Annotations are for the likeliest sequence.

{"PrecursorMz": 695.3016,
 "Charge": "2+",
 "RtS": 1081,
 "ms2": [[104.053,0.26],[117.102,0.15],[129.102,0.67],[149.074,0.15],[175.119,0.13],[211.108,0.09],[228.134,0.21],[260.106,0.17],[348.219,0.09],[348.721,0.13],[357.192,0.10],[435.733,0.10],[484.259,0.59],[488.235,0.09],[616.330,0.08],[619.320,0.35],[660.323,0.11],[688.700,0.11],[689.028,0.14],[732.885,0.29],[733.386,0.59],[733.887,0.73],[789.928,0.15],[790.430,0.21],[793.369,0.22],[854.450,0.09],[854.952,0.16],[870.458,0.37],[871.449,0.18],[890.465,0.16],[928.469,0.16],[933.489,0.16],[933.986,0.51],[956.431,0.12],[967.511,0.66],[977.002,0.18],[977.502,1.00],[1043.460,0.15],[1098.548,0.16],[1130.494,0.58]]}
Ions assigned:
1130.494 → y9
619.320 → y5
104.053 → M immonium
793.369 → y6
260.106 → b2
1043.460 → y8
175.119 → y1
956.431 → y7
First choice: MQSSYC[Propionamide]PSPYR 0.90
Modified residues: propionamide on C6
Elemental formula: C59H88N16O19S2
Error: +2.4 ppm
Explained intensity: 19%
Protein match: 4-hydroxy-3-methylbut-2-en-1-yl diphosphate synthase (flavodoxin) (ispG, B2UKT9)
Residues: 1-11
Taxon: Akkermansia muciniphila
Measured neutral mass: 1388.589 Da
Stretches of unproven order: M1-Q2, P7-Y10

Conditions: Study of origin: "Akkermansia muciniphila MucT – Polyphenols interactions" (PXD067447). The specimen is from Akkermansia muciniphila ATCC BAA-835. Recorded for this sample: strain: MucT (ATCC BAA-835); material: cells; medium: basal medium; treatment: vehicle control; time: 12 h. The proteins underwent trypsin digestion. For these measurements the instrument was Orbitrap Exploris 480 and fragmentation was done by HCD.